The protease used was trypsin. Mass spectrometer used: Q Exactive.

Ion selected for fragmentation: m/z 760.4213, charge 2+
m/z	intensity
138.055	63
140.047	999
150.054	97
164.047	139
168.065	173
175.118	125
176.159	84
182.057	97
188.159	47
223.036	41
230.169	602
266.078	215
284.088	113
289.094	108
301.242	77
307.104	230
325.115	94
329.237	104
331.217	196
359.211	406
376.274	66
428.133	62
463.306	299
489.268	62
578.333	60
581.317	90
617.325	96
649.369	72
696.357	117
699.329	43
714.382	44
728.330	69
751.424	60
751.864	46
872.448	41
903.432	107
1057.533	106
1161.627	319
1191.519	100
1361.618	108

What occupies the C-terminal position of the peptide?
K = lysine.

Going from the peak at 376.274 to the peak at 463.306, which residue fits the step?
Difference 87.032, in line with serine (S) (residue mass 87.032).

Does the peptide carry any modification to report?
Yes, the following: a TMT 6/10/11-plex tag on the N-terminus and a TMT 6/10/11-plex tag on K11.

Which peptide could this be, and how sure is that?
(tmt)-EPGSGTLADSK(tmt)
Conf.: 99%

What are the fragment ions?
230.169: whole tag; 331.217: a1; 359.211: b1; 376.274: y1; 463.306: y2; 578.333: y3; 581.317: y10^2; 649.369: y4; 1057.533: b9; 1161.627: y10

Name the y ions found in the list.
y1, y2, y3, y4 and y10.

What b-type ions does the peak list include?
b1 and b9.